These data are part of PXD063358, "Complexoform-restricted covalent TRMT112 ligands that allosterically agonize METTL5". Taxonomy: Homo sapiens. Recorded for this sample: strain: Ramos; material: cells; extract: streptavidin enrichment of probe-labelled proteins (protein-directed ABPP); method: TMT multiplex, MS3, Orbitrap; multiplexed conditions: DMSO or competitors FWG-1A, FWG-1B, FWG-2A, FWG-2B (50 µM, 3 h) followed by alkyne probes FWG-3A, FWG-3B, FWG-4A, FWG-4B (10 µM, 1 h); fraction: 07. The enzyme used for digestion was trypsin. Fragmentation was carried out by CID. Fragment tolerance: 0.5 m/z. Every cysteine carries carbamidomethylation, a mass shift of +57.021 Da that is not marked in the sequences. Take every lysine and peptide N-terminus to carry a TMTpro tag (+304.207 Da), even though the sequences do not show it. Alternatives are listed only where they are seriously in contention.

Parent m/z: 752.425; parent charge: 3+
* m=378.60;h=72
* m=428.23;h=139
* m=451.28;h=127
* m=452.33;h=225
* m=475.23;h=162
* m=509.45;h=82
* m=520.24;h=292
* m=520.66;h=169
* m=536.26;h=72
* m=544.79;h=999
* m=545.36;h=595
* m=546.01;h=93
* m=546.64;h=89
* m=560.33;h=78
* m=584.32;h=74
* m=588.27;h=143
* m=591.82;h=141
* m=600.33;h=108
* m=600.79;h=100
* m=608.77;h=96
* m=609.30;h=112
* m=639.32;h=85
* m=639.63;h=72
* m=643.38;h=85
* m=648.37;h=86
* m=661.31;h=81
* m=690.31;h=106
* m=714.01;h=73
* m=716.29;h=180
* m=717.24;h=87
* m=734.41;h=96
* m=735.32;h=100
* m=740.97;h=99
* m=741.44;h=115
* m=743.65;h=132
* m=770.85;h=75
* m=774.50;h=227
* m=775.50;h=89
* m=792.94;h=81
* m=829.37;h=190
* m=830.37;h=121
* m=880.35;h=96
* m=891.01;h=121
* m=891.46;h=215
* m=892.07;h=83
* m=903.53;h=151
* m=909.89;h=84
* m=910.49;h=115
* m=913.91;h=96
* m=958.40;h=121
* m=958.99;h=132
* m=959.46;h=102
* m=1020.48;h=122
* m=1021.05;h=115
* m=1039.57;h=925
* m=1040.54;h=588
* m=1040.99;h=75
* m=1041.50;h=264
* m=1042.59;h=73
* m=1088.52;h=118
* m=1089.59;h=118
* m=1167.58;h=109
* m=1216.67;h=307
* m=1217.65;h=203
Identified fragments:
475.23  y4+
520.24  y9++
544.79  b8++
560.33  b3+
584.32  y10++
588.27  y5+
609.30  b9++
643.38  b4-H2O+
648.37  b10-H2O++
661.31  b4+
714.01  b11++
716.29  y6+
717.24  y6+ isotope
741.44  y13++
770.85  b12++
774.50  b5+
775.50  b5+ isotope
829.37  y7+
830.37  y7+ isotope
891.01  b14++
903.53  b6+
1039.57  y9+
1040.54  y9+ isotope
1040.99  b17++
1088.52  b8+
1167.58  y10+
1216.67  b9+
1217.65  b9+ isotope
Candidates, best first:
* IAATIENAQPILQIDNAR (near certain)
PTMs: only the fixed ones | Molecular formula: C92[13C]7H168N26[15N]2O31 | Matched intensity: 56% | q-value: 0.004 | Protein's organism: Homo sapiens